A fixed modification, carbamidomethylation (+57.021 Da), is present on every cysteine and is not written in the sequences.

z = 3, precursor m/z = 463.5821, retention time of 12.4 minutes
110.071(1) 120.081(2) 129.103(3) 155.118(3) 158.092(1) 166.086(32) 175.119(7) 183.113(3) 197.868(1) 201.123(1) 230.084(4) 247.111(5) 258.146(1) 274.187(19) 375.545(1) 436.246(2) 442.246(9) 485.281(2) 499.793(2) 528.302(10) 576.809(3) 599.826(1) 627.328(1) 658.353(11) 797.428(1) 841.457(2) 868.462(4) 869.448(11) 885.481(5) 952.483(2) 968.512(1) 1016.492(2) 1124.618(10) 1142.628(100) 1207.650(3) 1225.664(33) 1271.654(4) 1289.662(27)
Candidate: VM(ox)SGIARPGTEVR
ID confidence: firm, 99%
Not ruled out: none close
Chemical formula: C57H101N19O19S
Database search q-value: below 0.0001
Protein match: Tr-type G domain-containing protein (SMACR_05788, A0A8S8ZHF0)
Location: 509-521
Neutral mass: 1387.724 Da
Peak labels: 158.092 = y1-NH3, 175.119 = y1, 183.113 = b2-CH4SO, 247.111 = b2, 258.146 = internal SGI, 274.187 = y2, 442.246 = p-CH4SO+++, 499.793 = y9++, 528.302 = y10++, 658.353 = y6, 797.428 = y7-NH3, 868.462 = y8-NH3, 1124.618 = y11-H2O, 1142.628 = y11, 1225.664 = y12-CH4SO, 1271.654 = y12-H2O, 1289.662 = y12

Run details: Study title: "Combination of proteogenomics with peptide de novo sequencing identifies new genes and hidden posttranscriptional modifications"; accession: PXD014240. Source species: Sordaria macrospora. Conditions of this sample: strain: R19027 (wild type); genotype: wild type; genome: PRJNA391581; material: mycelium; time: 7 days; medium: BMM liquid medium; method: trypsin digestion, pH 8. The protease used was trypsin.